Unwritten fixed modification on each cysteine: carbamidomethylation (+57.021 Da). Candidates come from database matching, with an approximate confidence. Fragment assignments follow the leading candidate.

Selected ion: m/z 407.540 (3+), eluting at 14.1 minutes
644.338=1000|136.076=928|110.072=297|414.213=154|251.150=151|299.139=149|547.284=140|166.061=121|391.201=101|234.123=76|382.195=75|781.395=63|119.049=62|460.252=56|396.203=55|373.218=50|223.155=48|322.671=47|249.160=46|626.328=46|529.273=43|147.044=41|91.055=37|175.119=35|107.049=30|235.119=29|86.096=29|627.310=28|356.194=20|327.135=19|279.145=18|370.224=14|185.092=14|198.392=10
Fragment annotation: y1 at 175.119; y3 at 373.218; y4 at 460.252; y5 at 547.284; y6 at 644.338; y6++ at 322.671; y7 at 781.395; y7++ at 391.201; y9++ at 529.273; b2 at 327.135; y3-NH3 at 356.194; y6-H2O at 626.328; y6-NH3 at 627.310; y7-H2O++ at 382.195; a2 at 299.139; internal PS at 185.092; internal IH-CO at 223.155; internal HP at 235.119; internal IH at 251.150; internal YIH at 414.213; Imm-L/I at 86.096; Imm-H at 110.072; Imm-Y at 136.076
Potential peptides:
  YYIHPSSPTR 0.99
Elemental formula: C56H81N15O16 | Share of listed intensity explained: 87% | Backbone bonds with an ion: 8 of 9 | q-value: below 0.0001 | Source protein: Uncharacterized protein (SMACR_12071, A0A8S8ZY69) | Residues: 1129-1138 | Species: Sordaria macrospora | Neutral mass: 1219.598 Da | Order not fixed by the main ion series: P8-T9

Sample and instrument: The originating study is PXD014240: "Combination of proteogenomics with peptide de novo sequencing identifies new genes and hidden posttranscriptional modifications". Sample organism: Sordaria macrospora. The digestion used trypsin.